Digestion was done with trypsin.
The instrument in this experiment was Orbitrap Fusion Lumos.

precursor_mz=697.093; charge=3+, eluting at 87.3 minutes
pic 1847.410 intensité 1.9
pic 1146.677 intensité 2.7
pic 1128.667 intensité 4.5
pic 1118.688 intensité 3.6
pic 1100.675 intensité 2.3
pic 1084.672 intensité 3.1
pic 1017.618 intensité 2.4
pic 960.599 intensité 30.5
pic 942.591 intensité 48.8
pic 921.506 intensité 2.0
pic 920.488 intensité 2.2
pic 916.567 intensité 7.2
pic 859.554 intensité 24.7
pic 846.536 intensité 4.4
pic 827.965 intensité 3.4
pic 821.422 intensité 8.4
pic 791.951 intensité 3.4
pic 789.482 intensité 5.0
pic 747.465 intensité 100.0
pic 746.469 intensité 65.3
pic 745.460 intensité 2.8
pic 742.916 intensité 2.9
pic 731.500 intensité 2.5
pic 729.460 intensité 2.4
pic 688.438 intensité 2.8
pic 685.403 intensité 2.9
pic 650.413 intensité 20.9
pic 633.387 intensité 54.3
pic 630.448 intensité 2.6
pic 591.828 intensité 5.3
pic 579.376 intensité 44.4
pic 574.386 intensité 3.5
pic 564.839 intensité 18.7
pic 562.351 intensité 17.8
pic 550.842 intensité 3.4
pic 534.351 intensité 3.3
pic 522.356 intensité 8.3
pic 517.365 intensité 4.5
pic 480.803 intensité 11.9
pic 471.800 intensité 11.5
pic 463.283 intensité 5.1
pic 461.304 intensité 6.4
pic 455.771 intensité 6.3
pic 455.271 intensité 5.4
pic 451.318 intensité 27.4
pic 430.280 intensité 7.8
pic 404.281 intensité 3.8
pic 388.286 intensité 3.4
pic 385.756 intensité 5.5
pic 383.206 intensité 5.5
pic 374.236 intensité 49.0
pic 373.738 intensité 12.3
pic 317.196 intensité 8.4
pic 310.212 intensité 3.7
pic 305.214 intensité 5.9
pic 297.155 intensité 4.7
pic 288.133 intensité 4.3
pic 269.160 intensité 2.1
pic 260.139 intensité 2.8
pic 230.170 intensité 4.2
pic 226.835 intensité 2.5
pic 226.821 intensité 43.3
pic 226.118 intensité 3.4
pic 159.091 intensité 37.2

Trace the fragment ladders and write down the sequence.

A precursor at m/z 697.093 with charge 3+ means a neutral mass of 2088.257 Da.

y ladder as read from the C-terminus, with water plus a proton (19.018) as the base:
y1 451.318: +432.300 = K(+304.21)
y2 522.356: +71.038 = A
y3 579.376: +57.020 = G
y4 650.413: +71.037 = A
y5 747.465: +97.052 = P
y6 846.536: +99.071 = V
From the final y ion to the whole peptide (MH+): 1242.73 = a gap (residues unknown)

b series, read from the N-terminus, beginning at a proton (1.007):
b2 463.283: +462.276 = possibly A + S, or G + T, after taking off the terminal +304.21
b3 562.351: +99.068 = V
b4 633.387: +71.036 = A
b5 746.469: +113.082 = L/I
b6 859.554: +113.085 = L/I
b7 960.599: +101.045 = T
b8 1146.677: +186.078 = W

Joining the ladders at b 1146.677 and y 846.536: 97.06 = P

Combined: [462.276 Da]VALLTWPVPAGAK(+304.21). These steps give only the mass of each gap. Leu and Ile weigh the same, so both are written L.

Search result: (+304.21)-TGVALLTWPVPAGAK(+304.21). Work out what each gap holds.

462.276 = (+304.21)-TG (calculated 462.276)
Calculated mass 2088.259 Da; observed 2088.257 Da.

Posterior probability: 99%
Assigned peaks: 747.465 is y5, 746.469 is b5, 633.387 is b4, 374.236 is y5++, 942.591 is b7-H2O, 579.376 is y3, 159.091 is W immonium, 960.599 is b7, 451.318 is y1, 859.554 is b6, 650.413 is y4, 562.351 is b3, 317.196 is y4-NH3++, 522.356 is y2, 305.214 is intact tag, 383.206 is int WPV, 463.283 is b2, 297.155 is int PAGA, 1128.667 is b8-H2O, 846.536 is y6, 288.133 is int TW, 1118.688 is a8, 226.118 is int PAG, 534.351 is a3, 260.139 is int TW-CO, 1146.677 is b8